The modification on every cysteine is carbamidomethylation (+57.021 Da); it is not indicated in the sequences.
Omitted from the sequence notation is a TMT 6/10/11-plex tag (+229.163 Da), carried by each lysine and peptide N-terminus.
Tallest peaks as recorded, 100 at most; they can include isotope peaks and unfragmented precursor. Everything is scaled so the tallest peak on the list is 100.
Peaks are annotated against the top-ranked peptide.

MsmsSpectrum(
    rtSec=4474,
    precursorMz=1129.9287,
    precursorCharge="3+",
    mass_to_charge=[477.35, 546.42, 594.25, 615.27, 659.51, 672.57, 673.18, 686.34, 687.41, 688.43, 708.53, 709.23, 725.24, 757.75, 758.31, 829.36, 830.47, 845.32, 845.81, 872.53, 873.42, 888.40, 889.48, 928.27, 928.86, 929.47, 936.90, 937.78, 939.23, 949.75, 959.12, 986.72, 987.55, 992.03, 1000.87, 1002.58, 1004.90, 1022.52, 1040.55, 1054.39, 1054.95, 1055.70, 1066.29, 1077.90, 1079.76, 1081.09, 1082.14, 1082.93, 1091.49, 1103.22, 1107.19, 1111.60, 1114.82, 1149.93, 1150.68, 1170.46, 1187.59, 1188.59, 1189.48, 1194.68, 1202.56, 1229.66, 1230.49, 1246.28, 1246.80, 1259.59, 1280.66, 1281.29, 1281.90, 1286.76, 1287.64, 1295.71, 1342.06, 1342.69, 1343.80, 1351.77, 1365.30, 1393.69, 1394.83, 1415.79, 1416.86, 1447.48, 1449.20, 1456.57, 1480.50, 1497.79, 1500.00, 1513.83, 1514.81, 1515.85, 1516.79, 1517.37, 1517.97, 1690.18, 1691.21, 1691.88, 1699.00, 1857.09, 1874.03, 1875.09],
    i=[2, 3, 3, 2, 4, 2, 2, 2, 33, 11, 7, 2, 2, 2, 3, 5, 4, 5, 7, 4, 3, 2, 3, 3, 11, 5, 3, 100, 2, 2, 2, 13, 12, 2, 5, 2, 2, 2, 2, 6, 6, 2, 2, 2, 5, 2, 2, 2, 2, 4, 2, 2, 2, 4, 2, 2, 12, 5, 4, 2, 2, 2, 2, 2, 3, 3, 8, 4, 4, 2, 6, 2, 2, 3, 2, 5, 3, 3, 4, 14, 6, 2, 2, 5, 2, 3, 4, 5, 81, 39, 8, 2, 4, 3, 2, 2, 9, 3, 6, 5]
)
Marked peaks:
ion	m/z
y2 +TK	477.35
y4 +PI	687.41
y6 +GQ	872.53
y7 +N	986.72
y9 +MY	1280.66
y10 +I	1393.69
y15	1874.03
y15^2	937.78
y17^2 +AV	1022.52
y20^2 +QTD	1194.68
y24^2	1365.30
b3 +MGQ	546.42
b4 +L	659.51
b12	1415.79
b15 +VPS	1699.00
y15-H2O^2 or y15-NH3^2	928.86
y4 isotope	688.43
y6 isotope	873.42
b12 isotope	1416.86
y15 isotope	1875.09
Top candidate: MGQLGLGNQTDAVPSPAQIMYNGQPITK
How sure: secure, 99%
Runners-up: none
PTMs: only the fixed ones; Chemical formula: C142[13C]8H245N37[15N]2O45S2; Monoisotopic mass: 3386.7732 Da; Mass error: -2.6 ppm; Matched intensity: 39%; Cleavages seen: 13 of 27; Observed mass: 3386.764 Da; Order not shown by the fragments: M1-Q3, G5-N8, Q9-D11, P14-S15, P16-Q18, M20-Y21, G23-Q24, P25-I26, T27-K28

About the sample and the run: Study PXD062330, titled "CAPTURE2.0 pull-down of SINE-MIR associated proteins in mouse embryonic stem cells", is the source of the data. Species sampled: Mus musculus. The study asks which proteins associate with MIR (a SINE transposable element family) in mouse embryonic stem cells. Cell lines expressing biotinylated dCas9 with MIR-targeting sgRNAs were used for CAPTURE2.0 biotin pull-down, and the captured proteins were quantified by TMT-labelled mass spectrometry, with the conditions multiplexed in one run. Conditions of this sample: strain: embryonic stem cells; material: cells; extract: CAPTURE2.0 biotin pull-down (biotinylated dCas9 with MIR-targeting sgRNAs). The digest was prepared with trypsin. Setup: Orbitrap Eclipse, CID. The fragment scans are low resolution (about ±0.5 m/z).